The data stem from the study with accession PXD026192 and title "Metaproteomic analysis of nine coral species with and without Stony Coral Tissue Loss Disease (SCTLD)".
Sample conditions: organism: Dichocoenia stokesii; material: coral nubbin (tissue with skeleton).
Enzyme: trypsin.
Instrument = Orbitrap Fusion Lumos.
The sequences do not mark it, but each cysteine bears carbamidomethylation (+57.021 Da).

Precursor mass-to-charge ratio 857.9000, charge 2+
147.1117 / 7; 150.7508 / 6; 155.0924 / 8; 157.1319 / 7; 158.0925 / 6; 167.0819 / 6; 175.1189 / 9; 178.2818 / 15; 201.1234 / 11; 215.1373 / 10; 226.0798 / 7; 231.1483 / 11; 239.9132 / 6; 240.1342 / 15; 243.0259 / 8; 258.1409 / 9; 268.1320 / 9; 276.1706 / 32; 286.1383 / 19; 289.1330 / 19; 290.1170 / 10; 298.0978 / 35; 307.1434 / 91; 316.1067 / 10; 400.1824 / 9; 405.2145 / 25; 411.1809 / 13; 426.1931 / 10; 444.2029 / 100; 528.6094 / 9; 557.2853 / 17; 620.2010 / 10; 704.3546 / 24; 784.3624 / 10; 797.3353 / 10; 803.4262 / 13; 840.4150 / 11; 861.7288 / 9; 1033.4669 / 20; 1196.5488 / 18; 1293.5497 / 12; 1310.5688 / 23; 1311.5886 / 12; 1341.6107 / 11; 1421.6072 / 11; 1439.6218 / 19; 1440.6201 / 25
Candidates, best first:
* FKENYDDVFIHCK (prob. 99%)
PTMs: only the fixed ones
Precursor mass error: +2.0 ppm
Intensity explained: 69%
Bonds covered: 12 of 12
Measured neutral mass: 1713.785 Da
Order not shown by the fragments: none
What each peak is:
- 147.11: y1
- 276.17: b2
- 289.13: y2-H2O
- 290.12: y2-NH3
- 298.10: int(HC)
- 307.14: y2
- 405.21: b3
- 411.18: int(IHC)
- 426.19: y3-H2O
- 444.20: y3
- 557.29: y4
- 704.35: y5
- 784.36: y12(2+)
- 797.34: b6
- 803.43: y6
- 1033.47: y8
- 1196.55: y9
- 1293.55: y10-NH3
- 1310.57: y10
- 1421.61: y11-H2O
- 1439.62: y11
- 1440.62: y11 iso1